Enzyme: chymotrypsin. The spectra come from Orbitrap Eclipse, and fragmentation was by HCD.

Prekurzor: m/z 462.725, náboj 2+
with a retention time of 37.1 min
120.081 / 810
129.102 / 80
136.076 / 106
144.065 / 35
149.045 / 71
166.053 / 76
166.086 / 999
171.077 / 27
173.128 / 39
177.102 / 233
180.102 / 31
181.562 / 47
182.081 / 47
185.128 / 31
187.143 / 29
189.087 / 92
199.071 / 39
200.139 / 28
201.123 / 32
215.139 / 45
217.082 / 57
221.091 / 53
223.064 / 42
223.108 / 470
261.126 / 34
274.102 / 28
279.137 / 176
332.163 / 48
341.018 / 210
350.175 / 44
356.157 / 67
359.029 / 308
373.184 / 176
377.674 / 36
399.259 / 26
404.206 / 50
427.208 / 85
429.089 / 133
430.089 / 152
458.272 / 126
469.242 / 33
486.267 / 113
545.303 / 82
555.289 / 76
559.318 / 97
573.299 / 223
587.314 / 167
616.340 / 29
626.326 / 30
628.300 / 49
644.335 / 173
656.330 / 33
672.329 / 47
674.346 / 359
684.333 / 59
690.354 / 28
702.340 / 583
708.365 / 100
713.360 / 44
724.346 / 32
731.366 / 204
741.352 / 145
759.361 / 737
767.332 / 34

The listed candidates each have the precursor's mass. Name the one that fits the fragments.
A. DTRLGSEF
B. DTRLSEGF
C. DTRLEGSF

Final answer: B, DTRLSEGF. b and y ion matches: 6 for A, 9 for B and 7 for C.

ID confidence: 0.99
Matched peaks:
ion	m/z
y1	166.086
y2	223.108
y6	708.365
b2	217.082
b3	373.184
b4	486.267
b5	573.299
b6	702.340
b7	759.361
y6-H2O	690.354
b2-H2O	199.071
b3-NH3	356.157
b4-NH3	469.242
b5-H2O	555.289
b6-H2O	684.333
b7-H2O	741.352
a2	189.087
a4	458.272
a5	545.303
a6	674.346
a7	731.366
int LS-CO	173.128
int LS	201.123
int SEG	274.102
Imm-F	120.081